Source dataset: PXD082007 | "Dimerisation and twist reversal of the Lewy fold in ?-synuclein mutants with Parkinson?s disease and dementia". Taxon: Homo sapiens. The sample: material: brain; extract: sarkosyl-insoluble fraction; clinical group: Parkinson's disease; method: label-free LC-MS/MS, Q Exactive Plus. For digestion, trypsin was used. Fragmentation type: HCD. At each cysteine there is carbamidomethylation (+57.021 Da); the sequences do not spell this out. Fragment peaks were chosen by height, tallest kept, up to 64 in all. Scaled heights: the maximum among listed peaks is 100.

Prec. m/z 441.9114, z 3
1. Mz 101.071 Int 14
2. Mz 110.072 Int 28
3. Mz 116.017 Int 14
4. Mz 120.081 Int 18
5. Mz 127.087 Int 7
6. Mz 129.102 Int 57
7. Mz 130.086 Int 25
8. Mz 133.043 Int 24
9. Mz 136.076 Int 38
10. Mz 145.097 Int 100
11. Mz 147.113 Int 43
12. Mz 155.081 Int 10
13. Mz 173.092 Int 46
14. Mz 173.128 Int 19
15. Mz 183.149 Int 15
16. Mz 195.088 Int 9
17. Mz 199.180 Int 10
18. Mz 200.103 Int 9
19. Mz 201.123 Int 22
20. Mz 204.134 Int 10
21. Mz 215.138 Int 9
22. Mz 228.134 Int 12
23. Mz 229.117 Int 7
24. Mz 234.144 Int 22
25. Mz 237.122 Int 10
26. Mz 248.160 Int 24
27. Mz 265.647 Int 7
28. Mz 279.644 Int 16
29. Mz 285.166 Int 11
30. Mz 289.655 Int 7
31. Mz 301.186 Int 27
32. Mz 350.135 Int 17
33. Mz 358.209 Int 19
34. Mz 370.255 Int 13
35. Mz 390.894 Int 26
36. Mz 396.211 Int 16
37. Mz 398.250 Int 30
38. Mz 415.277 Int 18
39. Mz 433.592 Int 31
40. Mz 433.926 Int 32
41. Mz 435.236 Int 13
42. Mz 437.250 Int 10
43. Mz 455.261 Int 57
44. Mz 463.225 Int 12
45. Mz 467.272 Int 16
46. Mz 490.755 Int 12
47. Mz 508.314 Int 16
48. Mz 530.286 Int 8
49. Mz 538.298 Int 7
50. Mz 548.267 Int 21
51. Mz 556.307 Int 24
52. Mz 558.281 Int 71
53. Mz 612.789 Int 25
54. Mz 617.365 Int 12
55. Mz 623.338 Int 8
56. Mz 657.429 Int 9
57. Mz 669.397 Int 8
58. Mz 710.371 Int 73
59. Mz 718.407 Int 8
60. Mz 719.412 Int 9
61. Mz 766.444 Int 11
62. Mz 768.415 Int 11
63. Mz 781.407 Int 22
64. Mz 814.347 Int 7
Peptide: RQLCPLTPGPGK
Reliability: very high, 99%
Theoretical neutral mass: 1322.7129 Da; Backbone bonds with an ion: 10 of 11; Species: Homo sapiens; Neutral mass: 1322.712 Da; Order taken from the database: R1-Q2
Peak assignments: 101.071: immonium Q | 129.102: y(1)-H2O | 130.086: y(1)-NH3 | 133.043: immonium C(cam) | 147.113: y(1) | 204.134: y(2) | 228.134: y(5)^2+ | 279.644: b(4)^2+ | 285.166: b(2) | 301.186: y(3) | 358.209: y(4) | 370.255: a(3) | 398.250: b(3) | 435.236: b(7)^2+ | 455.261: y(5) | 530.286: a(4) | 538.298: y(6)-H2O | 556.307: y(6) | 558.281: b(4) | 669.397: y(7) | 766.444: y(8) | 768.415: b(6)
Further peaks fit a co-eluting peptide: TASDFITK/2 at m/z 441.73, with 173.092: b(2) | 248.160: y(2) | 508.314: y(4) | 623.338: y(5) | 710.371: y(6) | 781.407: y(7)